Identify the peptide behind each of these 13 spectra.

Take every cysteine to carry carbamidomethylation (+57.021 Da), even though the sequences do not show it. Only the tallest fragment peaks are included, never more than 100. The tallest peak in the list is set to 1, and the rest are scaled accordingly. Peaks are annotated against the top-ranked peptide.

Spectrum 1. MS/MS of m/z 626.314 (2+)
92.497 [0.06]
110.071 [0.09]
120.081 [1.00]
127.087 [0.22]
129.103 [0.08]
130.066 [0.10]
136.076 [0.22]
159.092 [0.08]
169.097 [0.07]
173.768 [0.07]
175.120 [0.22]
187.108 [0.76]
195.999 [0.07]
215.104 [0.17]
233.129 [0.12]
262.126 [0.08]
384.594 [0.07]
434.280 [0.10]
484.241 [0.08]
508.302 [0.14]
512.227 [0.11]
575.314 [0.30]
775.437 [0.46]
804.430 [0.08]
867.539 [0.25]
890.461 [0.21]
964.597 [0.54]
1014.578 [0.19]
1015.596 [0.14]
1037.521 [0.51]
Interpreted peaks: y1 +R (175.120) | y5 (575.314) | y7 +SL (775.437) | y8 +D (890.461) | y9 +F (1037.521) | b2 +DV (215.104) | a2 (187.108) | imm(F) (120.081)
Leading candidate: DVFDSLTALDR, 99%
Modifications: none
Elemental formula: C54H86N14O20
Species: Pseudomonas aeruginosa

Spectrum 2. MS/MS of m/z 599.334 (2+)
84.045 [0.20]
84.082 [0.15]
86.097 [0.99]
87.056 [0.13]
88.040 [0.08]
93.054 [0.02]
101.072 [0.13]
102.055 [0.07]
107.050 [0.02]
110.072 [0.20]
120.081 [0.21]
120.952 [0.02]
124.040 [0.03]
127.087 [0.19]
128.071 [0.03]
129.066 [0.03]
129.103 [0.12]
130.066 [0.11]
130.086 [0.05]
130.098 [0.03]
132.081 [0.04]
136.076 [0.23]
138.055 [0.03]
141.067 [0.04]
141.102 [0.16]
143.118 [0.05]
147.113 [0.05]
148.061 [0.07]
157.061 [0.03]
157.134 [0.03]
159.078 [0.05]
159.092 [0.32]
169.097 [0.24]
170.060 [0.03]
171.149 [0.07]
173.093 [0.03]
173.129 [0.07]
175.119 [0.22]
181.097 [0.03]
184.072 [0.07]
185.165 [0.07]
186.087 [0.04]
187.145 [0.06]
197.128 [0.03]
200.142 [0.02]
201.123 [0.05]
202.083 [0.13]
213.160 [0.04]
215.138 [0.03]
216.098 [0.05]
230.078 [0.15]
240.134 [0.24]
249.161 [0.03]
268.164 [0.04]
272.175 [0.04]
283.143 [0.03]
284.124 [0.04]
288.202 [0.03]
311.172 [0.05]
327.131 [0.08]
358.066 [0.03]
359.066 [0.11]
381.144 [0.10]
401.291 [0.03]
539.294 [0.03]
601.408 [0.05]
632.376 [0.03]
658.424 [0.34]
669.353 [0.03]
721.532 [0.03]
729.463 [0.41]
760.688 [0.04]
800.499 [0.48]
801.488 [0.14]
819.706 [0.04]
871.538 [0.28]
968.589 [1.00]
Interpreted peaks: y1 +R (175.119) | y2 +L (288.202) | y3 +L (401.291) | y5 +SL (601.408) | y6 +G (658.424) | y7 +A (729.463) | y8 +A (800.499) | y9 +A (871.538) | y10 +P (968.589) | b2 +ND (230.078) | b3 +P (327.131) | b4-NH3 (381.144) | a1 (87.056) | a2 (202.083) | internal AG-CO (101.072) | internal AG (129.066) | internal PA-CO (141.102) | internal PA (169.097) | internal SL-CO (173.129) | internal SL (201.123) | internal AGS (216.098) | internal PAA (240.134) | internal DPA (284.124) | internal PAAA (311.172) | imm(L/I) (86.097) | imm(D) (88.040)
Leading candidate: NDPAAAGSLLLR, 99%
Modifications: none
Elemental formula: C51H88N16O17

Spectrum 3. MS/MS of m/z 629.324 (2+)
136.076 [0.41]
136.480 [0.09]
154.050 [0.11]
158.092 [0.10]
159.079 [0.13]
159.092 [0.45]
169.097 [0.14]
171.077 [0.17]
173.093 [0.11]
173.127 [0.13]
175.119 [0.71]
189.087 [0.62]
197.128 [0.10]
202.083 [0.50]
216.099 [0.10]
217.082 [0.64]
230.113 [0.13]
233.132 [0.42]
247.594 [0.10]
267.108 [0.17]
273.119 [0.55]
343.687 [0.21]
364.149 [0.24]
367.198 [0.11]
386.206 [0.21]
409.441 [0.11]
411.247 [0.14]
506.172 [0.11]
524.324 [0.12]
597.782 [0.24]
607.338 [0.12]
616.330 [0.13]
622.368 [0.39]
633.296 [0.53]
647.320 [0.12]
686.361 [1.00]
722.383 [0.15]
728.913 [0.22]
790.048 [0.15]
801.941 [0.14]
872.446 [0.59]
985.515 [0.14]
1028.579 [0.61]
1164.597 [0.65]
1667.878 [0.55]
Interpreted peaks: y1 +R (175.119) | y6 (686.361) | y6(2+) (343.687) | y7 +W (872.446) | b2 +NS (202.083) | b3 +A (273.119) | b4 +L (386.206) | y1-NH3 (158.092) | y6-CH4SO (622.368) | imm(W) (159.092)
Leading candidate: NSALWPM(ox)GIPR, 98%
Modifications: oxidation on M7
Elemental formula: C56H88N16O15S
Species: Pseudomonas aeruginosa

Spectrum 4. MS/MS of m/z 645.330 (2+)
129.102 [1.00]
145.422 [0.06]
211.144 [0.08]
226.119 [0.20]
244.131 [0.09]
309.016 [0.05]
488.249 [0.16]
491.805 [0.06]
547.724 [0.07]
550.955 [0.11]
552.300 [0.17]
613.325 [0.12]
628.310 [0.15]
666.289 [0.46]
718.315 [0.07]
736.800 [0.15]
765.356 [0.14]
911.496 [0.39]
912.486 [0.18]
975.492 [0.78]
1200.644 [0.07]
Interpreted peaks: y6 (666.289) | y7 +V (765.356) | y9 +PL (975.492) | y9(2+) (488.249) | y10(2+) +K (552.300) | y9-CH4SO (911.496)
Leading candidate: ADKPLVGTGM(ox)ER, 90%
Modifications: oxidation on M10
Elemental formula: C53H92N16O19S
Species: Pseudomonas aeruginosa

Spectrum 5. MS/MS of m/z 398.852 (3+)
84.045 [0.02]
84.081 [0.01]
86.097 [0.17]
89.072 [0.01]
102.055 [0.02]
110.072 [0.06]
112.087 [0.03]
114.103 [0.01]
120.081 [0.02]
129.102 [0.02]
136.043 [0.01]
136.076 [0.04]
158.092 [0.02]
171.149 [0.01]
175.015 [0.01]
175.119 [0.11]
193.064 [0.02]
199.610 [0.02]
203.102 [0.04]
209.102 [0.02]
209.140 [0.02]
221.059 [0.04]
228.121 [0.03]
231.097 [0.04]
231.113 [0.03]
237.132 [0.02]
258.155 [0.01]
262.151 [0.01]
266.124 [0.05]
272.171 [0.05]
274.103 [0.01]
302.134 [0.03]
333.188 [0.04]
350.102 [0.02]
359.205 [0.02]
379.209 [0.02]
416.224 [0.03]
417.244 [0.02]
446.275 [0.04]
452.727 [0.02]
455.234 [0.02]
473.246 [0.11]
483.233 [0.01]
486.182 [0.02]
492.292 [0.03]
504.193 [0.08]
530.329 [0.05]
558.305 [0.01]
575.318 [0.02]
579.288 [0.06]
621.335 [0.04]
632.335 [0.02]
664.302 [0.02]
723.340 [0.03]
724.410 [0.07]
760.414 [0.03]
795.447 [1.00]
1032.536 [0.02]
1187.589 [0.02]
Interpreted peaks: y1 +R (175.119) | y2 +S (262.151) | y3 +P (359.205) | y4 +G (416.224) | y5(2+) +V (258.155) | y1-NH3 (158.092) | y4-H2O(2+) (199.610) | imm(L/I) (86.097) | imm(R-NH3) (112.087) | imm(F) (120.081)
Leading candidate: (ac)-M(ox)DLFDVGPSR, 90%
Modifications: acetylation on the N-terminus and oxidation on M1
Elemental formula: C51H79N13O18S
Species: Pseudomonas aeruginosa

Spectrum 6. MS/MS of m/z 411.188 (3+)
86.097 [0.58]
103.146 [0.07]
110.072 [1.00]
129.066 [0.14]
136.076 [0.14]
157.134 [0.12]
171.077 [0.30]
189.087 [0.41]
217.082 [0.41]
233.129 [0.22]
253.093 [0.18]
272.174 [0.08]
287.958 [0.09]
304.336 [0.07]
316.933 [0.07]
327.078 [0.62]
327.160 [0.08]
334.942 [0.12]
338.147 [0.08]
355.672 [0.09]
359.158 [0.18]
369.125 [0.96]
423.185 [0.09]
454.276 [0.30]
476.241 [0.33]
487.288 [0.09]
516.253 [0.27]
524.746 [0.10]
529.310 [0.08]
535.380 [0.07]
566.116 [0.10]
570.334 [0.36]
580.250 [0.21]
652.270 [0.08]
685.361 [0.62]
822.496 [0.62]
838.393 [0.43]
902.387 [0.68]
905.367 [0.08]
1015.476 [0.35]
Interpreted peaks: y6 (580.250) | y7(2+) +H (359.158) | y9(2+) +AG (423.185) | y10 +G (902.387) | y11 +L (1015.476) | b2 +TD (217.082) | y6-CH4SO (516.253) | y7-CH4SO(2+) (327.160) | y10-CH4SO (838.393) | a2 (189.087) | imm(L/I) (86.097) | imm(H) (110.072)
Leading candidate: TDLGAGHGGM(ox)SGR, 90%
Modifications: oxidation on M10
Elemental formula: C47H78N18O19S

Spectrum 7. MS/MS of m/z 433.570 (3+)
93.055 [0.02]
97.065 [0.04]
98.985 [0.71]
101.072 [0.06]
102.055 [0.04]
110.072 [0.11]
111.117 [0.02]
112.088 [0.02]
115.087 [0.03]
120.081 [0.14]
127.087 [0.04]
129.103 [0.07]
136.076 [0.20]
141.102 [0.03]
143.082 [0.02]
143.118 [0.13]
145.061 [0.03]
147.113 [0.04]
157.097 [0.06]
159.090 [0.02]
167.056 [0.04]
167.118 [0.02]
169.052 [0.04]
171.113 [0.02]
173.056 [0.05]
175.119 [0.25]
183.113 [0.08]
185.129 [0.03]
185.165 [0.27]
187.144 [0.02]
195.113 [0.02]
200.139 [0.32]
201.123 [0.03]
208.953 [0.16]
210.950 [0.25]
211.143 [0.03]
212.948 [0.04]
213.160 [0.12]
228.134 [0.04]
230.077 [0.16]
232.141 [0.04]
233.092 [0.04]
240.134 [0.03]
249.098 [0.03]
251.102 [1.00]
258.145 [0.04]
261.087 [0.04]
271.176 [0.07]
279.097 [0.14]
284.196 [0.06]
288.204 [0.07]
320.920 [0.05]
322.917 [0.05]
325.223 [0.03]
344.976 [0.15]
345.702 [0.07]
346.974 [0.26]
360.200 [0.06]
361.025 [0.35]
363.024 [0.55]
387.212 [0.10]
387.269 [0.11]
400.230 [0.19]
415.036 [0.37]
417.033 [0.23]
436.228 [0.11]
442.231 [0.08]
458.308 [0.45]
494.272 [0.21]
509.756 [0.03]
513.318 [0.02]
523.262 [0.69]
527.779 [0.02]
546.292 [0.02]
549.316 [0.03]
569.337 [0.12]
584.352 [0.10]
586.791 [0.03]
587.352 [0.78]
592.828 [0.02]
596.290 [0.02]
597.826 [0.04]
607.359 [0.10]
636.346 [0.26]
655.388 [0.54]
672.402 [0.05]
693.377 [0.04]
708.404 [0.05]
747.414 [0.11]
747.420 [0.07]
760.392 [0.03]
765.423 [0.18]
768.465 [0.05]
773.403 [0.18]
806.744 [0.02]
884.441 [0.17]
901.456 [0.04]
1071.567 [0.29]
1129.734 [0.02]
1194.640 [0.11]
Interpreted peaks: y1 +R (175.119) | y2 +G (232.141) | y3 +Q (360.200) | y4 +Y (523.262) | y5 +L (636.346) | y6 +H (773.403) | y7 +Q (901.456) | y9 +GI (1071.567) | y10(2+) +L (592.828) | b2 +NL (228.134) | y7-NH3 (884.441) | y9-NH3(2+) (527.779) | a2 (200.139) | internal LGI (284.196) | internal GIQH (436.228) | imm(Q) (101.072) | imm(H) (110.072) | imm(R-NH3) (112.088) | imm(Y) (136.076)
Leading candidate: NLGIQHLYQGR, 99%
Modifications: none
Elemental formula: C57H91N19O16

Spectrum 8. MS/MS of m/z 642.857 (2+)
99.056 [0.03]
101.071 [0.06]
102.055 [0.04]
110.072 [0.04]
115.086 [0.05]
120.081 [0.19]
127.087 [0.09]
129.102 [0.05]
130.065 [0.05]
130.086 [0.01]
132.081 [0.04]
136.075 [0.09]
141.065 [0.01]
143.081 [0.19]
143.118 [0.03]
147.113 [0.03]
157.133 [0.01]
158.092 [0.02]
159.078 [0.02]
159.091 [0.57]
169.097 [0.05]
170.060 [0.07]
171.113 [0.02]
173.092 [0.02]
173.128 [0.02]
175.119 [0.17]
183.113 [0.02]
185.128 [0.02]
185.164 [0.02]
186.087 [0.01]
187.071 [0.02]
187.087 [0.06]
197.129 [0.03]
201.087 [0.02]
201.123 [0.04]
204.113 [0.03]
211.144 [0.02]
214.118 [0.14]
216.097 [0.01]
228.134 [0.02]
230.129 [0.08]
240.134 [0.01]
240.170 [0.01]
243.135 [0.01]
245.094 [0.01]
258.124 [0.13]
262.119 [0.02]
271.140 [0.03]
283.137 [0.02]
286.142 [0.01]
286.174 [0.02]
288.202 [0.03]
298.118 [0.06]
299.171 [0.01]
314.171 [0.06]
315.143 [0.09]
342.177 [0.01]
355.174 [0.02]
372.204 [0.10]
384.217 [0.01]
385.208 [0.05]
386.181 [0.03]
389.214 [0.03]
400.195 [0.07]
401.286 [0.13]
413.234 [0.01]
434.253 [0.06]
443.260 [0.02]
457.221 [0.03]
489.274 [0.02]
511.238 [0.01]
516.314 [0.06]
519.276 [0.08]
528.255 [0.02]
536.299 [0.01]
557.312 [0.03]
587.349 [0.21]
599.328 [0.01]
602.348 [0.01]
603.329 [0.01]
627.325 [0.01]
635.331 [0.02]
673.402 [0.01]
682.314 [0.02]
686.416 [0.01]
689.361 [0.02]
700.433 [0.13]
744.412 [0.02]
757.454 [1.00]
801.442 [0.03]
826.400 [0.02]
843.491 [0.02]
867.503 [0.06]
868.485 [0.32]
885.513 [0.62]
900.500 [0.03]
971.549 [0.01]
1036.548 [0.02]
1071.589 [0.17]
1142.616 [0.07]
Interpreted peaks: y1 +R (175.119) | y2 +L (288.202) | y3 +L (401.286) | y4 +D (516.314) | y5 +A (587.349) | y6 +L (700.433) | y7 +G (757.454) | y8 +Q (885.513) | y8(2+) (443.260) | y9 +W (1071.589) | y9(2+) (536.299) | b2 +AA (143.081) | b3 +A (214.118) | b4 +W (400.195) | b5 +Q (528.255) | y1-NH3 (158.092) | y8-H2O (867.503) | y8-NH3 (868.485) | y8-H2O(2+) (434.253) | a2 (115.086) | a4 (372.204) | internal GL-CO (143.118) | internal LA-CO (157.133) | internal AD-CO (159.078) | internal GL (171.113) | internal LA (185.128) | internal QG (186.087) | internal AD (187.071) | internal AW-CO (230.129) | internal AW (258.124) | internal QGL (299.171) | internal WQ (315.143) | internal AWQ (386.181) | internal AAWQ (457.221) | imm(Q) (101.071) | imm(W) (159.091)
Leading candidate: AAAWQGLADLLR, 99%
Modifications: none
Elemental formula: C58H93N17O16

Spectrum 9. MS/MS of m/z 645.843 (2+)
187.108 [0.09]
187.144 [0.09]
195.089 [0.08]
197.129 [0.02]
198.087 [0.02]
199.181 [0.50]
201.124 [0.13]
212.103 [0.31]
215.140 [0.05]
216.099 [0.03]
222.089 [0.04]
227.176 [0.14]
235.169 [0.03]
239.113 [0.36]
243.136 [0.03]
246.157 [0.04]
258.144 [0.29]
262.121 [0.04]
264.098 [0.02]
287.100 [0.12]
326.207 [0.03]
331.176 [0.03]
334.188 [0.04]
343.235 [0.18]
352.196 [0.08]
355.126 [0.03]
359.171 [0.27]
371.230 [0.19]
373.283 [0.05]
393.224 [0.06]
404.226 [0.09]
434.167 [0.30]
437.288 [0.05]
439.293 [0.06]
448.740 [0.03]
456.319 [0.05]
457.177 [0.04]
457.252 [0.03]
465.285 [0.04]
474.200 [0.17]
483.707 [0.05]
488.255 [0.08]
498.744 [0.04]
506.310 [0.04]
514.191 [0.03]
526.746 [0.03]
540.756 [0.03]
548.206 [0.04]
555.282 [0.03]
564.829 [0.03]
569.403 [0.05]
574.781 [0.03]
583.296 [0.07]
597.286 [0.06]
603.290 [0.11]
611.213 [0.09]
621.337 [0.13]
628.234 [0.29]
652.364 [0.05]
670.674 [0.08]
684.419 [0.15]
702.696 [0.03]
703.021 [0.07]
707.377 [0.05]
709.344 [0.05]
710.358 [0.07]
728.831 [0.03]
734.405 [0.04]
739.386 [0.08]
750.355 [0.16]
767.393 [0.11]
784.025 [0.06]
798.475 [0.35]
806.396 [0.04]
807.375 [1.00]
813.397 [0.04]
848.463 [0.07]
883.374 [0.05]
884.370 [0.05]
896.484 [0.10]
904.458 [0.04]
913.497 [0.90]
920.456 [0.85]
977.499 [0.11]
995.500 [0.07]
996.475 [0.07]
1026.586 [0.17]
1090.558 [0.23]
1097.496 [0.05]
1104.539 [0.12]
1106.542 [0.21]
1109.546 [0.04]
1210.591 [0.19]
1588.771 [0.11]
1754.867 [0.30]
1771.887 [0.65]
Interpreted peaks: y2 +AR (246.157) | y4 +NQ (488.255) | y5 +D (603.290) | y6 +F (750.355) | y7 +G (807.375) | y8 +L (920.456) | y10 +GI (1090.558) | b2 +SL (201.124) | b3 +G (258.144) | b4 +I (371.230) | a4 (343.235) | internal GFDN (434.167)
Leading candidate: SLGILGFDNQAR, 99%
Modifications: none
Elemental formula: C56H91N17O18
Species: Pseudomonas aeruginosa

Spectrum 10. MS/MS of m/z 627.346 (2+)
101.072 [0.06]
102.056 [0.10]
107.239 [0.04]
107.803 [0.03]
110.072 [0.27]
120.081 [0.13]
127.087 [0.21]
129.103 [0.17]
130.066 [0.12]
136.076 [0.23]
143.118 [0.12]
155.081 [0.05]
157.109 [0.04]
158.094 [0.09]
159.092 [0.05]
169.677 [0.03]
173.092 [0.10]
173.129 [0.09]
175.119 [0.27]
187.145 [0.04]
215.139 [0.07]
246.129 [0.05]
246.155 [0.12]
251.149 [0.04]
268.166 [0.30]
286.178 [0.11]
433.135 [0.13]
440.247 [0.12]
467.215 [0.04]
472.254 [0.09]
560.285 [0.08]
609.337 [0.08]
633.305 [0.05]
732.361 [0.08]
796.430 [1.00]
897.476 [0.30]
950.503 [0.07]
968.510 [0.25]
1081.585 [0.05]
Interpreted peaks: y1 +R (175.119) | y2 +A (246.155) | y4 +PE (472.254) | y7 +PNL (796.430) | y8 +T (897.476) | y9 +A (968.510) | y10 +I (1081.585) | b2 +AT (173.092) | b3 +I (286.178) | y1-H2O (157.109) | y1-NH3 (158.094) | y9-H2O (950.503) | b2-H2O (155.081) | b3-H2O (268.166) | b5-H2O (440.247) | internal TI-CO (187.145) | internal TI (215.139) | imm(E) (102.056)
Leading candidate: ATIATPNLPEAR, 99%
Modifications: none
Elemental formula: C54H92N16O18

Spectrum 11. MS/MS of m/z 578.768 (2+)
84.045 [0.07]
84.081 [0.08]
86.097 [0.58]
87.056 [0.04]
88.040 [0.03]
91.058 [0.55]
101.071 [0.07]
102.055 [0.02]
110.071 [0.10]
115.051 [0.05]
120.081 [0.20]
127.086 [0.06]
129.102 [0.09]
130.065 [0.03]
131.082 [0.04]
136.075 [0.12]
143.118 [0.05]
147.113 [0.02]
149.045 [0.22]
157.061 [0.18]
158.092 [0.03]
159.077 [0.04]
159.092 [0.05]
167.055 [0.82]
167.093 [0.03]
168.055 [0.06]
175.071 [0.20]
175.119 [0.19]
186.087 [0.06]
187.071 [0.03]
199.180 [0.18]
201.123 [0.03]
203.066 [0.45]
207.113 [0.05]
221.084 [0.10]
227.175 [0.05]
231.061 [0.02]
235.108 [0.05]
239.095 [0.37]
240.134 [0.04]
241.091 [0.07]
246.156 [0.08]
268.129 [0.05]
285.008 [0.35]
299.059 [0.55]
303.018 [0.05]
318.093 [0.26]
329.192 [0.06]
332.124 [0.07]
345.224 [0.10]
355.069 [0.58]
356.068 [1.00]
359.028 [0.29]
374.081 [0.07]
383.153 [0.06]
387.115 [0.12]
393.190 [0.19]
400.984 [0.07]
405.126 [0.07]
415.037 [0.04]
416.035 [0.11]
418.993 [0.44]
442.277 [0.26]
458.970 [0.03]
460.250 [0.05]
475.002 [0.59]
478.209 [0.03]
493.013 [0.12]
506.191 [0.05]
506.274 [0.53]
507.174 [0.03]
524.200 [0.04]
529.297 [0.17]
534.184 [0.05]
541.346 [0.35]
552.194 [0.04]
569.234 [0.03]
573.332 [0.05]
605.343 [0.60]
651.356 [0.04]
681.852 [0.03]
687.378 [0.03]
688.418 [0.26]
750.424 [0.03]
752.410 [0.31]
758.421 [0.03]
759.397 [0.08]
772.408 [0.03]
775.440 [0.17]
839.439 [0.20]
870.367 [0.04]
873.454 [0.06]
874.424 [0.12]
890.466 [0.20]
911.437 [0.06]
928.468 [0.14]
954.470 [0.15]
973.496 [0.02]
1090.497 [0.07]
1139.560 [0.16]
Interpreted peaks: y1 +R (175.119) | y2 +A (246.156) | y3 +M(ox) (393.190) | y4 +I (506.274) | y5 +V (605.343) | y6 +F (752.410) | y7 +S (839.439) | y8 +D (954.470) | b2 +SD (203.066) | b3 +D (318.093) | b4 +S (405.126) | b5 +F (552.194) | y1-NH3 (158.092) | y3-CH4SO (329.192) | y4-CH4SO (442.277) | y5-CH4SO (541.346) | y7-CH4SO (775.440) | y8-CH4SO (890.466) | b4-H2O (387.115) | b5-H2O (534.184) | a2 (175.071) | a5 (524.200) | imm(L/I) (86.097) | imm(D) (88.040) | imm(F) (120.081)
Leading candidate: SDDSFVIM(ox)AR, 99%
Modifications: oxidation on M8
Elemental formula: C48H77N13O18S

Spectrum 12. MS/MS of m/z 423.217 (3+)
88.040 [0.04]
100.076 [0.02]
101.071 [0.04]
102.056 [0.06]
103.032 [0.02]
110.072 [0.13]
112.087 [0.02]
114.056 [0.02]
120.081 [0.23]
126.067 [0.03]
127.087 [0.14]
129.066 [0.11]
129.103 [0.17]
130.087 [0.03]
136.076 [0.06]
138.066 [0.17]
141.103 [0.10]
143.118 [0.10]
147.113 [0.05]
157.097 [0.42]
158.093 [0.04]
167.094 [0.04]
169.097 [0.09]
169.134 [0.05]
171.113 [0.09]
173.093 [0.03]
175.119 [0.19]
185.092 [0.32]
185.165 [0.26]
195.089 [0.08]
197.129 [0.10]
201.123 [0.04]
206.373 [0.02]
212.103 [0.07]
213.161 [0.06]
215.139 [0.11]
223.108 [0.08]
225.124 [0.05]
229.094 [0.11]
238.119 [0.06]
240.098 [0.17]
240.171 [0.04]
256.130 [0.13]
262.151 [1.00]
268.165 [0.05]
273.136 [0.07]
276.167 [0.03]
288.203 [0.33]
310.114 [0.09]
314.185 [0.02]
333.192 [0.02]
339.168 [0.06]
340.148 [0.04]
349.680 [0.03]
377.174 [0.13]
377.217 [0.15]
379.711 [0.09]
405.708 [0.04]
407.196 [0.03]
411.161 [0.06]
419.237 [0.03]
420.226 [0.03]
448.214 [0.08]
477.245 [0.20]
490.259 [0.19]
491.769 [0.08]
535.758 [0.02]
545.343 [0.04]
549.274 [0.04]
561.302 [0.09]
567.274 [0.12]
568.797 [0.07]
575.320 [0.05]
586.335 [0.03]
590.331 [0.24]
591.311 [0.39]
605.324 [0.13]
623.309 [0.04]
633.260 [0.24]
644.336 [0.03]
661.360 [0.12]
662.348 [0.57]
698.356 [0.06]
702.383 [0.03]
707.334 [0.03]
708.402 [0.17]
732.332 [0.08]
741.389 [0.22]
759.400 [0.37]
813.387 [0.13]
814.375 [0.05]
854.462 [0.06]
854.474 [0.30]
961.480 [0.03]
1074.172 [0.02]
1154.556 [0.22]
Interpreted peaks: y1 +R (175.119) | y2 +S (262.151) | y3 +D (377.174) | y4 +A (448.214) | y5 +I (561.302) | y6 +H (698.356) | y6(2+) (349.680) | y7 +D (813.387) | y7(2+) (407.196) | y10(2+) +GNI (549.274) | y11 +G (1154.556) | b2 +LG (171.113) | y1-NH3 (158.093) | a2 (143.118) | internal GGN (229.094) | imm(D) (88.040) | imm(H) (110.072) | imm(R-NH3) (112.087)
Leading candidate: LGGNIDHIADSR, 99%
Modifications: none
Elemental formula: C52H86N18O19

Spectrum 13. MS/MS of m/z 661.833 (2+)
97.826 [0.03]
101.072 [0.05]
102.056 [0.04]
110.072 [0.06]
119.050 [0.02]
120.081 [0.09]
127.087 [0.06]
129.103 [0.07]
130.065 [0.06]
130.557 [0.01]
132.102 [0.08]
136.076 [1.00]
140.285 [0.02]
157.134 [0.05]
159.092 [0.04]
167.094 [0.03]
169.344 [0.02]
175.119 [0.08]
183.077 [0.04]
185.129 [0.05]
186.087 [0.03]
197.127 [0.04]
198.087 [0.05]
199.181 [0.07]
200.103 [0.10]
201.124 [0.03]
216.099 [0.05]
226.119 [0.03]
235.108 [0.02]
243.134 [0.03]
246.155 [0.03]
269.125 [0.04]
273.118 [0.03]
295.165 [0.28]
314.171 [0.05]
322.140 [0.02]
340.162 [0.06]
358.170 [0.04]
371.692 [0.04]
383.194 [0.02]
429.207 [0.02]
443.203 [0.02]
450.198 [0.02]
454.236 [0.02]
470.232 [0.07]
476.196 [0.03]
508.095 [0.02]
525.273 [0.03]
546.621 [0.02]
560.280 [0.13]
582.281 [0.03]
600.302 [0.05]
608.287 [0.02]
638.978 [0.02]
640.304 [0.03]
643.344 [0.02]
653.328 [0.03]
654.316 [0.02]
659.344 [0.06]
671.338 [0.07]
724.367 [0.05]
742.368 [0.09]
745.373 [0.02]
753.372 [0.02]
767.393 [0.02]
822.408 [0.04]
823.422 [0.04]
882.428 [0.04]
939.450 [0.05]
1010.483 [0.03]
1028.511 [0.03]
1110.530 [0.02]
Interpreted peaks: y1 +L (132.102) | y2 +Y (295.165) | b2 +AQ (200.103) | b4 +GT (358.170) | b6 +LE (600.302) | b7 +A (671.338) | b8 +A (742.368) | b11 +QSA (1028.511) | b2-NH3 (183.077) | b4-H2O (340.162) | b5-NH3 (454.236) | b6-H2O (582.281) | b7-NH3 (654.316) | b8-H2O (724.367) | b10-H2O (939.450) | b11-H2O (1010.483) | a7 (643.344) | parent-NH3(2+) (653.328) | internal QG (186.087) | internal QS-H2O (198.087) | internal QS (216.099) | internal AY (235.108) | internal LE (243.134) | internal LEA (314.171) | internal SAY (322.140) | internal QSAY (450.198) | imm(Q) (101.072) | imm(E) (102.056) | imm(Y) (136.076)
Leading candidate: AQGTLEAAQSAYL, 99%
Modifications: none
Elemental formula: C57H91N15O21

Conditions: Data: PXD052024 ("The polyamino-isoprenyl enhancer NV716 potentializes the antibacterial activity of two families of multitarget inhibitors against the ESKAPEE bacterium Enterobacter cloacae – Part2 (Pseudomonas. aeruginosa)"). Sample source (organism): Pseudomonas aeruginosa BWHPSA046. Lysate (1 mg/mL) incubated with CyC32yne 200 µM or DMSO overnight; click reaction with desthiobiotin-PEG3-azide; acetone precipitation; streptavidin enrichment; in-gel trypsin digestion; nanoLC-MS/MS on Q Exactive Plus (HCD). Peptides were produced with trypsin as the protease. Mass spectrometer: Q Exactive Plus. Processing: isotope clusters collapsed and converted to charge 1; other peaks left as measured.